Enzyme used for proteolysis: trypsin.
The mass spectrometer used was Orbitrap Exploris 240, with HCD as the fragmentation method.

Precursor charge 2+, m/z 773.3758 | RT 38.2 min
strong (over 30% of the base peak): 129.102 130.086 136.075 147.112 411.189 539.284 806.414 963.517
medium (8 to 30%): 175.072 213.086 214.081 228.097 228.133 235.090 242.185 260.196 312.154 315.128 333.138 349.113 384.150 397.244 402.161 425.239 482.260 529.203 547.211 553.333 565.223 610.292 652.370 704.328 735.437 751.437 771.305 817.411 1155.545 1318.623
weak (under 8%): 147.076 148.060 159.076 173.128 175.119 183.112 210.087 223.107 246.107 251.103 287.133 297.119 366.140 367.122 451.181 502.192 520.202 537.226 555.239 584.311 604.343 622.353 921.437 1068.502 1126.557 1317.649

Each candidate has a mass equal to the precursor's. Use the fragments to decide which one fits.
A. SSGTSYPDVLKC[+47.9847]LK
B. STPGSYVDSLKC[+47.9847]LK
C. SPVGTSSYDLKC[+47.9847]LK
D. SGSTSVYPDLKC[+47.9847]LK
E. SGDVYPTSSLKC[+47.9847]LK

The answer is A. How many b and y ions match? 10 for A, 5 for B, 5 for C, 6 for D and 5 for E.

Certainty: 90%
Matched peaks: y1-H2O = 129.102 | y1-NH3 = 130.086 | Y immonium = 136.075 | a2 = 147.076 | y1 = 147.112 | internal-GT = 159.076 | b2 = 175.072 | internal-PD = 213.086 | b3-H2O = 214.081 | internal-SY-CO = 223.107 | internal-SGT-H2O = 228.097 | y2-H2O = 242.185 | internal-SGT = 246.107 | internal-SY = 251.103 | y2 = 260.196 | internal-PDV = 312.154 | b4-H2O = 315.128 | b4 = 333.138 | b5-H2O = 402.161 | y3 = 411.189 | internal-PDVL = 425.239 | y8++ = 482.260 | y4 = 539.284 | internal-PDVLK = 553.333 | b6-H2O = 565.223 | y5 = 652.370 | internal-PDVLKC[+47.9847] = 704.328 | y6 = 751.437 | y8 = 963.517